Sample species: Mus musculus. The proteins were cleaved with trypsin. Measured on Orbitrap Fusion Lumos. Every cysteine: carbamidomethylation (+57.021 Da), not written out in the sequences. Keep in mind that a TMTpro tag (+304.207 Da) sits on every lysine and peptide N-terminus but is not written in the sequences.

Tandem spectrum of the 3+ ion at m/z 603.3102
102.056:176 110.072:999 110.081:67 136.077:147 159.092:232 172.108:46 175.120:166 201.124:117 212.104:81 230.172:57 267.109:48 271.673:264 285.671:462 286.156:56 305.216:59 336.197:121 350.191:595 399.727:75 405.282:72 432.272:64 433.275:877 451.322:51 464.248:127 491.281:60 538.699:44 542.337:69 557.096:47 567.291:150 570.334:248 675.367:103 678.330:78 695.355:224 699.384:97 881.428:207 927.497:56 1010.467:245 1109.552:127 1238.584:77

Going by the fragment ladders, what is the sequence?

The precursor is at m/z 603.3102, its charge is 3+, and its neutral mass is 1806.909 Da.

Stepping through the y ions from the C-terminus, beginning from water plus a proton (19.018):
y1 175.120: +156.102 = R
y ion 567.291: +392.171 = an unassigned stretch
y ion 695.355: +128.064 = Q
y ion 881.428: +186.073 = W
y ion 1010.467: +129.039 = E
y ion 1109.552: +99.085 = V
y ion 1238.584: +129.032 = E
Subtracting the last y ion from MH+: 569.33 = a gap that may be H + Q, after taking off the terminal +304.21 (this step gives no order)

b fragments, read from the N-terminus, starting with one proton (1.007):
b1 433.275: +432.268 = Q with the terminal +304.21
b2 570.334: +137.059 = H
b3 699.384: +129.050 = E
b5 927.497: +228.113 = a gap that may be D + L/I, or E + V, or M + P (this step gives no order)

Result: QHEVEWQ[392.171 Da]R, incomplete where a mass is shown.

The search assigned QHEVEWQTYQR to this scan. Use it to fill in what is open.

The gap of 392.171 is TYQ, calculated 392.170.
Calculated mass 1806.897 Da; observed 1806.909 Da.

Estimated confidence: very high
Peak identities: y1 (175.120) | y4 (567.291) | y5 (695.355) | y6 (881.428) | y7 (1010.467) | y8 (1109.552) | y9 (1238.584) | b1 (433.275) | b2 (570.334) | b2(2+) (285.671) | b3 (699.384) | b3(2+) (350.191) | b4(2+) (399.727) | b5 (927.497) | b5(2+) (464.248) | y2-NH3 (286.156) | y5-NH3 (678.330) | a1 (405.282) | a2 (542.337) | internal HE (267.109) | E immonium (102.056) | H immonium (110.072) | Y immonium (136.077) | W immonium (159.092) | cleaved tag (305.216)